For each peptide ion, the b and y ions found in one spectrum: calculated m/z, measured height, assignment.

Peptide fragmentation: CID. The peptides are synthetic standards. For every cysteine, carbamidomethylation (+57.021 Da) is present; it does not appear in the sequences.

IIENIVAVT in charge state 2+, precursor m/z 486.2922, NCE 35
219.134	3	y2
227.175	6	b2
290.171	18	y3
356.218	100	b3
389.239	24	y4
470.261	6	b4
502.324	2	y5
583.345	32	b5
616.366	3	y6
682.413	89	b6
745.409	19	y7
753.451	27	b7
852.519	92	b8
858.493	1	y8

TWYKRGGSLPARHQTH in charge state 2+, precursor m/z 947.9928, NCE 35
288.134	4	b2
385.183	8	y3
451.198	4	b3
468.738	4	b8(2+)
522.242	24	y4
523.778	1	y9(2+)
552.289	1	y10(2+)
658.850	9	y12(2+)
678.343	5	y5
687.375	17	b12(2+)
722.898	3	y13(2+)
735.394	30	b5
749.380	4	y6
792.415	3	b6
804.429	13	y14(2+)
819.934	51	b14(2+)
846.433	42	y7
849.437	61	b7
870.458	100	b15(2+)
936.469	2	b8
959.517	14	y8
1046.549	3	y9
1049.553	23	b9
1103.570	8	y10
1160.592	73	y11
1217.643	7	b11
1316.693	4	y12
1373.744	17	b12
1510.803	1	b13
1607.851	2	y14

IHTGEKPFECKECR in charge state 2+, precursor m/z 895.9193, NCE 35
251.150	1	b2
335.150	8	y2
352.198	5	b3
382.208	1	b7(2+)
409.219	1	b4
464.192	2	y3
520.264	6	b9(2+)
538.262	10	b5
563.244	1	y8(2+)
592.287	2	y4
627.292	5	y9(2+)
664.327	2	b11(2+)
666.357	13	b6
691.813	1	y10(2+)
720.324	3	y11(2+)
728.848	1	b12(2+)
752.318	16	y5
763.410	1	b7
770.848	28	y12(2+)
839.377	18	y13(2+)
881.360	5	y6
910.478	1	b8
1028.429	3	y7
1039.521	6	b9
1125.482	100	y8
1199.551	1	b10
1253.577	18	y9
1327.646	3	b11
1382.619	3	y10
1439.641	17	y11
1456.689	6	b12
1540.688	14	y12
1616.720	1	b13